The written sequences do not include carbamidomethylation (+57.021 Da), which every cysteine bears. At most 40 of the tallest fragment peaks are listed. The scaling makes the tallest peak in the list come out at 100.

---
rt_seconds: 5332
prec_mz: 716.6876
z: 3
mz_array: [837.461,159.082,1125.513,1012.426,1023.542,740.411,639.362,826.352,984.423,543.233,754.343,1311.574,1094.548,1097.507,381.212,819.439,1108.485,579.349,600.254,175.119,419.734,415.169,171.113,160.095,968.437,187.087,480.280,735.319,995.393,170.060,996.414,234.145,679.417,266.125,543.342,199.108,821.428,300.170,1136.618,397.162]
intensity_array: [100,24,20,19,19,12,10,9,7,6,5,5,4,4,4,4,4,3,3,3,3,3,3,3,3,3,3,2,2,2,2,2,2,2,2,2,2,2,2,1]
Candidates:
#1 NYHQGPEWLWPTGFFLR: 99%
Mods: none
Calculated mass: 2147.0377 Da
Protein's organism: Sordaria macrospora
Order not shown by the fragments: N1-H3, P6-E7, G13-L16
Identified fragments:
| m/z | ion |
|---|---|
| 175.119 | y1 +R |
| 639.362 | y5 |
| 740.411 | y6 +T |
| 837.461 | y7 +P |
| 1023.542 | y8 +W |
| 1136.618 | y9 +L |
| 415.169 | b3 +NYH |
| 543.233 | b4 +Q |
| 600.254 | b5 +G |
| 826.352 | b7 +PE |
| 1012.426 | b8 +W |
| 1125.513 | b9 +L |
| 397.162 | b3-H2O |
| 995.393 | b8-NH3 |
| 1108.485 | b9-NH3 |
| 171.113 | int PT-CO |
| 199.108 | int PT |
| 266.125 | int HQ |
| 300.170 | int WL |

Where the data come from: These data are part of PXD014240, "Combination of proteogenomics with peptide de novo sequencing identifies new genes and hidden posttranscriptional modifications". Material from Sordaria macrospora was analysed. Recorded for this sample: strain: R19027 (wild type); genotype: wild type; genome: PRJNA391581; material: mycelium; time: 7 days; medium: BMM liquid medium; method: trypsin digestion, pH 8. The digesting enzyme was trypsin.